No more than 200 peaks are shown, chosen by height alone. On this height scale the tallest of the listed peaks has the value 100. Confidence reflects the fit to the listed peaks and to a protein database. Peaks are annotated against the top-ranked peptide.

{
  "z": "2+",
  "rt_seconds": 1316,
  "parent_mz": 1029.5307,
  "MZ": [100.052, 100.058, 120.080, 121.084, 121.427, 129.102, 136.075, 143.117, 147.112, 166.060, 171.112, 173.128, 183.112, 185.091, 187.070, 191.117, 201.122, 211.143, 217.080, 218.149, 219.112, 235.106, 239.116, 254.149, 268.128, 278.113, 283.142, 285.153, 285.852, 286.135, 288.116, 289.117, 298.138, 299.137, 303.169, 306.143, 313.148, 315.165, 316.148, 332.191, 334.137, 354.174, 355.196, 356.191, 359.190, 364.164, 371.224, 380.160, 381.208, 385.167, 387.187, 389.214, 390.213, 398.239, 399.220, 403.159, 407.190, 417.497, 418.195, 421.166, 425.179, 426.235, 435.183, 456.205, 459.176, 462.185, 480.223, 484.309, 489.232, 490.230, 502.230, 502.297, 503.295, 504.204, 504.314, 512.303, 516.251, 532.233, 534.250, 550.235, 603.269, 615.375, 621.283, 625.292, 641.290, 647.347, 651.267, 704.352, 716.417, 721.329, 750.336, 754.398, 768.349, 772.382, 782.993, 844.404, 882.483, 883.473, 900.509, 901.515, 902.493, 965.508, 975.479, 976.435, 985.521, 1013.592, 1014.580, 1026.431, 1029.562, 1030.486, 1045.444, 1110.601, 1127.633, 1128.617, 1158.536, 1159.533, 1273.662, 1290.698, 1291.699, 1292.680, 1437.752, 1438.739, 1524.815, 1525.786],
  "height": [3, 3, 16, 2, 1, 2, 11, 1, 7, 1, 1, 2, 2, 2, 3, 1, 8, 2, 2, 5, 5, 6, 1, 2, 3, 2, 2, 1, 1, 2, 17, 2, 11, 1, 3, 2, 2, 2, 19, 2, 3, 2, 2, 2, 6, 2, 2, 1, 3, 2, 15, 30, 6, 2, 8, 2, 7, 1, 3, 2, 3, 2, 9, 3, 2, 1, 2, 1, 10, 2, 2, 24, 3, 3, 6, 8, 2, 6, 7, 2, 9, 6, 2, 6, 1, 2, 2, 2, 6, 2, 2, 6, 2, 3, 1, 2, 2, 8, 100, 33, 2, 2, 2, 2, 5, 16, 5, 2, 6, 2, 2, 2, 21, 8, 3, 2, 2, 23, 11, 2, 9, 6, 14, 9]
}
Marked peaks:
- y1 +K, 147.112
- y2 +A, 218.149
- y3 +N, 332.191
- y4 +G, 389.214
- y5 +I, 502.297
- y6 +I, 615.375
- y7 +T, 716.417
- y9 +PS, 900.509
- y10 +L, 1013.592
- y11 +N, 1127.633
- y12 +Y, 1290.698
- y13 +F, 1437.752
- y14 +S, 1524.815
- b2 +VT, 201.122
- b3 +D, 316.148
- b4 +A, 387.187
- b5 +F, 534.250
- b6 +S, 621.283
- b7 +F, 768.349
- b9 +YN, 1045.444
- b10 +L, 1158.536
- y1-H2O, 129.102
- y3-NH3, 315.165
- y9-NH3, 883.473
- y11-NH3, 1110.601
- y12-NH3, 1273.662
- y14-NH3 2+, 754.398
- b2-H2O, 183.112
- b3-H2O, 298.138
- b6-H2O, 603.269
- b7-H2O, 750.336
- a2, 173.128
- a4, 359.190
- IG-CO internal, 143.117
- IG internal, 171.112
- PS internal, 185.091
- DA internal, 187.070
- AF-CO internal, 191.117
- LP internal, 211.143
- TD internal, 217.080
- AF internal, 219.112
- FS internal, 235.106
- PST-H2O internal, 268.128
- YN internal, 278.113
- IGN internal, 285.153
- PST internal, 286.135
- TDA internal, 288.116
- AFS internal, 306.143
- DAF internal, 334.137
- IGNA internal, 356.191
- IIGN internal, 398.239
- LPST internal, 399.220
- DAFS internal, 421.166
- FYN internal, 425.179
- TDAF internal, 435.183
- PSTII internal, 512.303
- imm F, 120.080
- imm Y, 136.075
- imm F iso1, 121.084
- TDA internal iso1, 289.117
- y4 iso1, 390.213
- y5 iso1, 503.295
- y9 iso1, 901.515
- b10 iso1, 1159.533
- y12 iso1, 1291.699
Putative peptide: VTDAFSFYNLPSTIIGNAK 99%
Precursor mass error: -0.1 ppm; Explained intensity: 76%; Bonds covered: 16 of 18; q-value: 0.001; Neutral mass: 2057.047 Da; Order taken from the database: V1-T2, P11-S12

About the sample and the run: Species listed for the study: Dictyostelium discoideum and Salmonella enterica subsp. enterica serovar Typhimurium str. 14028S. The sample: fraction: gel slice 6. Proteolytic enzyme: trypsin. The mass spectrometer used was Q Exactive, with HCD as the fragmentation method.